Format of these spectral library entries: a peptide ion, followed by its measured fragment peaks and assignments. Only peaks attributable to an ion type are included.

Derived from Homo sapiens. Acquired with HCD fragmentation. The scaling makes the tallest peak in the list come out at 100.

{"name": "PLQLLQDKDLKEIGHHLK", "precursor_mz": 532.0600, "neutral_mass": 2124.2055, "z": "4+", "mz": [110.072, 129.103, 130.087, 147.113, 183.150, 211.145, 214.156, 242.151, 242.187, 251.151, 260.199, 339.204, 355.235, 397.258, 408.232, 445.232, 452.290, 537.828, 591.340, 704.424, 708.392, 716.904, 772.421, 815.451, 833.465, 837.475], "rel": [30, 81, 17, 20, 100, 32, 15, 38, 8, 22, 13, 53, 13, 26, 11, 15, 21, 18, 30, 21, 9, 9, 13, 17, 21, 12], "annotation": ["Imm-H", "y1-H2O", "y1-NH3", "y1", "a2", "b2", "int LQ-CO", "int LQ", "y2-H2O", "int HL", "y2", "b3", "int LQL", "y3", "y7-H2O²⁺", "int IGHH", "b4", "y9²⁺", "y5", "y6", "y12-NH3²⁺", "y12²⁺", "y13-NH3²⁺", "y7-H2O", "y7", "y14²⁺"]}
Reliability: high, 99%

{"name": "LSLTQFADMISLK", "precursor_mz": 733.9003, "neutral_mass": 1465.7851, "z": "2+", "mz": [101.072, 120.081, 129.103, 130.086, 147.113, 173.129, 183.113, 187.144, 197.129, 201.124, 215.140, 230.114, 296.197, 347.229, 397.244, 460.314, 517.771, 591.355, 706.380, 777.418, 924.487, 1035.518, 1052.545, 1153.596], "rel": [18, 67, 32, 24, 36, 42, 16, 26, 18, 70, 37, 29, 37, 44, 14, 17, 12, 22, 27, 57, 100, 28, 44, 58], "annotation": ["Imm-Q", "Imm-F", "y1-H2O", "y1-NH3", "y1", "a2", "b2-H2O", "int LT-CO", "int LT-H2O", "b2", "int LT", "int TQ", "b3-H2O", "y3", "b4-H2O", "y4", "y9-H2O²⁺", "y5", "y6", "y7", "y8", "y9-NH3", "y9", "y10"]}
Reliability: high, 99%

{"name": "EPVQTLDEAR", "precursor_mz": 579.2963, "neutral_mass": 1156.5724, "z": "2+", "mz": [175.120, 209.093, 228.136, 246.158, 308.163, 325.190, 357.190, 375.202, 407.711, 490.230, 537.273, 603.315, 704.364, 814.411, 815.401, 832.424, 931.491], "rel": [22, 24, 18, 54, 7, 18, 7, 45, 20, 54, 6, 58, 100, 13, 61, 24, 17], "annotation": ["y1", "b2-H2O", "int VQ", "y2", "b3-H2O", "int PVQ", "y3-H2O", "y3", "y7-H2O²⁺", "y4", "b5-H2O", "y5", "y6", "y7-H2O", "y7-NH3", "y7", "y8"]}
Reliability: high, 99%

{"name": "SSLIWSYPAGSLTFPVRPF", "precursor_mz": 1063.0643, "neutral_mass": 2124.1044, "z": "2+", "mz": [159.092, 263.140, 270.146, 288.156, 300.173, 373.246, 383.232, 401.241, 419.241, 559.328, 569.314, 587.322, 615.366, 644.860, 645.358, 656.344, 674.353, 726.393, 762.432, 819.405, 837.418, 863.475, 976.566, 1120.619, 1191.656, 1288.711, 1451.776, 1538.804, 1724.886], "rel": [5, 3, 19, 22, 3, 7, 2, 18, 7, 4, 4, 11, 42, 4, 5, 6, 7, 4, 9, 13, 5, 9, 4, 7, 5, 100, 15, 21, 11], "annotation": ["Imm-W", "y2", "b3-H2O", "b3", "int IW", "a4", "b4-H2O", "b4", "y3", "a5", "b5-H2O", "b5", "y5", "y12²⁺", "y12²⁺ M+1", "b6-H2O", "b6", "y13²⁺", "y6", "b7-H2O", "b7", "y7", "y8", "y10", "y11", "y12", "y13", "y14", "y15"]}
Reliability: high, 99%